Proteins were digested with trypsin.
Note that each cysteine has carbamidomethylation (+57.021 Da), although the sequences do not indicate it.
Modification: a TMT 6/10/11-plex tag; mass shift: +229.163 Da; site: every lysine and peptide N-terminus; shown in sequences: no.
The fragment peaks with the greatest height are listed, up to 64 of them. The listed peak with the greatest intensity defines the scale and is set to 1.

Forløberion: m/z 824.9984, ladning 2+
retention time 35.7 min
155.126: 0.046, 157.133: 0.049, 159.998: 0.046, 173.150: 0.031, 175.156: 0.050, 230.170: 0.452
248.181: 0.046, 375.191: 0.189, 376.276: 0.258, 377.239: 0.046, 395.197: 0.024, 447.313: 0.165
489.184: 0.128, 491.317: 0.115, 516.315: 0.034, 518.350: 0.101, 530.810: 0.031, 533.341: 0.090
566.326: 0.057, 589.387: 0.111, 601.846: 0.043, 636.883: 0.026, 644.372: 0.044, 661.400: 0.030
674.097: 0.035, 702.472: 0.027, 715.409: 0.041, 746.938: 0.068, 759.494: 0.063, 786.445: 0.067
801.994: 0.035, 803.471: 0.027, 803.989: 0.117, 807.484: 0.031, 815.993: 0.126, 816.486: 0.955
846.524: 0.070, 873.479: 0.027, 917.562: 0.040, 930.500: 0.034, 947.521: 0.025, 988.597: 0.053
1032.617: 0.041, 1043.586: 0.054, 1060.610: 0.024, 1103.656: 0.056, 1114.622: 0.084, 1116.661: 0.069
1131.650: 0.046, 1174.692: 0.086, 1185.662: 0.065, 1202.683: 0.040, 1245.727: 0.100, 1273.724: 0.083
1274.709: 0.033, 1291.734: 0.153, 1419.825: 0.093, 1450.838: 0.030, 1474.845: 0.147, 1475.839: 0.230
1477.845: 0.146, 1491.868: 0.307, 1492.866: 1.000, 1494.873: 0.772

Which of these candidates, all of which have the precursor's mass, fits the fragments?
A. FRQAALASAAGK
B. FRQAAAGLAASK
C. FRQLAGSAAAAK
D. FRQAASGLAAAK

Option D: FRQAASGLAAAK. Matched b and y fragment ions: 11 for A, 11 for B, 17 for C and 23 for D.

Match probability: 0.99
Peaks accounted for: intact tag = 230.170 | y1 = 376.276 | b1 = 377.239 | y2 = 447.313 | b2-NH3 = 516.315 | y3 = 518.350 | b8^2+ = 530.810 | b2 = 533.341 | b9^2+ = 566.326 | y4 = 589.387 | b10^2+ = 601.846 | y11^2+ = 636.883 | b3-NH3 = 644.372 | b3 = 661.400 | y5 = 702.472 | b4-NH3 = 715.409 | y6 = 759.494 | b5-NH3 = 786.445 | b5 = 803.471 | prec-H2O^2+ = 815.993 | prec-NH3^2+ = 816.486 | y7 = 846.524 | b6-NH3 = 873.479 | y8 = 917.562 | b7-NH3 = 930.500 | b7 = 947.521 | y9 = 988.597 | a8 = 1032.617 | b8-NH3 = 1043.586 | b8 = 1060.610 | a9 = 1103.656 | b9-NH3 = 1114.622 | y10 = 1116.661 | b9 = 1131.650 | a10 = 1174.692 | b10-NH3 = 1185.662 | b10 = 1202.683 | a11 = 1245.727 | b11 = 1273.724